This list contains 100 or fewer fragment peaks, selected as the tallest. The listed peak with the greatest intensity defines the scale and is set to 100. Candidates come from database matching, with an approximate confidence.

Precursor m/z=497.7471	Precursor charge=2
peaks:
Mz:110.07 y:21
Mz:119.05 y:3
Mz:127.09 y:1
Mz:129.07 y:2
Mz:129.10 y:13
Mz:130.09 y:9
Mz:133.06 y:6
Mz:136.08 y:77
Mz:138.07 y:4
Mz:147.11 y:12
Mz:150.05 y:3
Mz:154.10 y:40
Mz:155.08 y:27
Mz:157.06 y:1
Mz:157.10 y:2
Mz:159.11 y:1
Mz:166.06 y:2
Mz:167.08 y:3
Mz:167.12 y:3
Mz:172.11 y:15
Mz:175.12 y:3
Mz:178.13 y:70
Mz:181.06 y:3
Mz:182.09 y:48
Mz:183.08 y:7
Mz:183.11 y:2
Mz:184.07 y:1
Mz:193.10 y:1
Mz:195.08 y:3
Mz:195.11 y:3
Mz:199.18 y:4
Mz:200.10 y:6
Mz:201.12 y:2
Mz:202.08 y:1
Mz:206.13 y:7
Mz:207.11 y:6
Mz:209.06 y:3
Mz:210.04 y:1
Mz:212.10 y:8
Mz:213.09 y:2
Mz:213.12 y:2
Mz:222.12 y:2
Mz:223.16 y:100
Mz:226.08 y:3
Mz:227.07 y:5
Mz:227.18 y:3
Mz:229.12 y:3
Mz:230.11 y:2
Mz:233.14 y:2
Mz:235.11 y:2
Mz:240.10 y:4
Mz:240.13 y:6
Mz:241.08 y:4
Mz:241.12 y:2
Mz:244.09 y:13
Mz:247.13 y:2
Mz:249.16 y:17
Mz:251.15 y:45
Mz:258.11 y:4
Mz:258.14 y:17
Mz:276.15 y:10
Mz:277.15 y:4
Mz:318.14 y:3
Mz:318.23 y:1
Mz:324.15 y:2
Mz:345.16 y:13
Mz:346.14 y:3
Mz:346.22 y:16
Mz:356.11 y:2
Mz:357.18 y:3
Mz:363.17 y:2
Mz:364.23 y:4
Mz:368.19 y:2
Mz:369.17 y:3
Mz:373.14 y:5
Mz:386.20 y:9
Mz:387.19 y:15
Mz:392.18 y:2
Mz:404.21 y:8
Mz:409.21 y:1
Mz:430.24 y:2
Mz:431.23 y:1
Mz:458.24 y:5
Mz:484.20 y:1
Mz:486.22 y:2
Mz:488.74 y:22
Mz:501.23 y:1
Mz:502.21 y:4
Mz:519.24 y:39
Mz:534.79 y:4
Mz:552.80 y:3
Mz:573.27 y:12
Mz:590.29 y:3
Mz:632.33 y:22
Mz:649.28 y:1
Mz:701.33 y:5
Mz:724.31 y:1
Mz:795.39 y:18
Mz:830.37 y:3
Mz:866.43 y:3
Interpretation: QAYIDQEK, probability 99%
Modifications: none
Formula: C43H67N11O16
Calculated monoisotopic mass: 993.4767 Da
Intensity explained: 50%
Cleavages seen: 7 of 7
From protein: Dolichyl-diphosphooligosaccharide--protein glycosyltransferase subunit 1 (MGAL_10B066712, A0A8B6DCU4)
Position in protein: 276-283
Protein's organism: Mytilus galloprovincialis
Peaks accounted for:
mz,ion
129.10,y1-H2O
130.09,y1-NH3
136.08,Y immonium
147.11,y1
172.11,a2
182.09,b2-H2O
183.08,b2-NH3
200.10,b2
201.12,internal-ID-CO
207.11,internal-AY-CO
229.12,internal-ID
230.11,internal-QE-CO
235.11,internal-AY
240.10,internal-QE-H2O
244.09,internal-DQ
249.16,internal-YI-CO
258.11,internal-QE
258.14,y2-H2O
276.15,y2
277.15,internal-YI
345.16,b3-H2O
357.18,internal-IDQ
363.17,b3
373.14,internal-DQE
386.20,y3-H2O
387.19,y3-NH3
392.18,internal-YID
404.21,y3
458.24,b4-H2O
486.22,internal-IDQE
488.74,parent-H2O++
501.23,y4-H2O
502.21,y4-NH3
519.24,y4
573.27,b5-H2O
632.33,y5
701.33,b6-H2O
795.39,y6
830.37,b7-H2O
866.43,y7

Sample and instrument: Sample organism: Mytilus galloprovincialis. Marine mussels were exposed for 3 days to benzo[a]pyrene, fullerene (nC60) or mixtures of benzo[a]pyrene with 1 mg/L nC60, against a DMSO vehicle control, to study the interaction of the two contaminants. Label-free shotgun proteomics of digestive gland tissue (3 pooled mussels per replicate) was used alongside DNA damage biomarkers and chemical uptake measurements. Sample details: material: digestive gland. The proteins were cleaved with trypsin. Source instrument: LTQ Orbitrap Velos.